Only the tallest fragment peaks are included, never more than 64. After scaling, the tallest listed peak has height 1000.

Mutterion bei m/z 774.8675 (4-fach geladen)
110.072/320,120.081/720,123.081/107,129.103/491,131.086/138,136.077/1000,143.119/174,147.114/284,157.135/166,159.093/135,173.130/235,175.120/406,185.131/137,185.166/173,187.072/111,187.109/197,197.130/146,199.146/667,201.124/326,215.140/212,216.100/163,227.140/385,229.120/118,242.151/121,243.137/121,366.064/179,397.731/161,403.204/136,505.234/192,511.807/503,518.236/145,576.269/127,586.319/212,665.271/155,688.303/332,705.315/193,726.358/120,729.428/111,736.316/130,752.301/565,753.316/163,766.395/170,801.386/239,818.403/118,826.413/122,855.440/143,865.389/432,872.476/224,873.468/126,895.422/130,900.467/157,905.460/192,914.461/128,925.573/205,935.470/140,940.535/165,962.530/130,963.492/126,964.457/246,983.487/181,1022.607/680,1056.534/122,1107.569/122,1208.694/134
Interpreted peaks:
mz,ion
175.12,y1 +R
403.20,y3 +NN
518.24,y4 +D
665.27,y5 +M[Oxidation]
752.30,y6 +S
865.39,y7 +L
964.46,y8 +V
227.14,b2 +[Acetyl]-AL
505.23,b4 +YD
576.27,b5 +A
705.32,b6 +E
818.40,b7 +L
688.30,y6-CH4SO
801.39,y7-CH4SO
199.15,a2
110.07,imm H
136.08,imm Y
Candidates, best first:
  [Acetyl]-ALYDAELSQMQTHISDTSVVLSM[Oxidation]DNNR - 40%
Observed mass: 3095.441 Da

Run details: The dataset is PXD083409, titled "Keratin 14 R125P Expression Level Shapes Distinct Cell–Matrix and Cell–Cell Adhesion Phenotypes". Source organism: Homo sapiens. Recorded for this sample: material: integrin adhesion complexes from keratinocytes; time: 72 h culture; extract: DTBP-crosslinked integrin adhesion complex isolation, in-gel trypsin digestion. enzyme=trypsin. Acquisition instrument: Q Exactive HF.